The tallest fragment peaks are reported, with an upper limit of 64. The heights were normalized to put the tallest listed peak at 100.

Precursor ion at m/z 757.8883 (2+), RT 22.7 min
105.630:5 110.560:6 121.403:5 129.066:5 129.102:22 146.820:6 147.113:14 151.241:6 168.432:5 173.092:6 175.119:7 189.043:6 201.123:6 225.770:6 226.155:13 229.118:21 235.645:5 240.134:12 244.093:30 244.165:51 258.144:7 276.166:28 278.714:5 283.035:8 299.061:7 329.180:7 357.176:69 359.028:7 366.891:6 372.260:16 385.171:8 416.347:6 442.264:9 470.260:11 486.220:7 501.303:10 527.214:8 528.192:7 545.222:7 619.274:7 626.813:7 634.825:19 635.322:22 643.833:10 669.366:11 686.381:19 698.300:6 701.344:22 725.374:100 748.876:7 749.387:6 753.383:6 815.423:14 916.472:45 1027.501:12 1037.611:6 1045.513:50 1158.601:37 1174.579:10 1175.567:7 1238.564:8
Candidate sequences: {"IDQLETENAEKPK": "99%"}
Calculated mass: 1513.7624 Da; Bond coverage: 11 of 12; Stretches of unproven order: N8-A9
Peak identities: 129.102 [y(1)-H2O]; 147.113 [y(1)]; 201.123 [a(2)]; 226.155 [y(2)-H2O]; 229.118 [b(2)]; 240.134 [internal-EK-H2O]; 244.093 [internal-DQ]; 244.165 [y(2)]; 258.144 [internal-EK]; 329.180 [a(3)]; 357.176 [b(3)]; 372.260 [y(3)]; 442.264 [a(4)]; 470.260 [b(4)]; 486.220 [internal-DQLE]; 501.303 [y(4)]; 634.825 [y(11)-H2O(2+)]; 635.322 [y(11)-NH3(2+)]; 643.833 [y(11)(2+)]; 686.381 [y(6)]; 701.344 [y(12)(2+)]; 748.876 [parent-H2O(2+)]; 815.423 [y(7)]; 916.472 [y(8)]; 1027.501 [y(9)-H2O]; 1045.513 [y(9)]; 1158.601 [y(10)]

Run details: In terms of species, the sample is from Sparus aurata. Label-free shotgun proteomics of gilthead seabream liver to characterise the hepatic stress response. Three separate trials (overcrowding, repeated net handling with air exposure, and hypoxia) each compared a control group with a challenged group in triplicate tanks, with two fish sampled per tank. Recorded for this sample: material: liver; trial: overcrowding; time: 54 days. For digestion, trypsin was used. These spectra were measured on Q Exactive.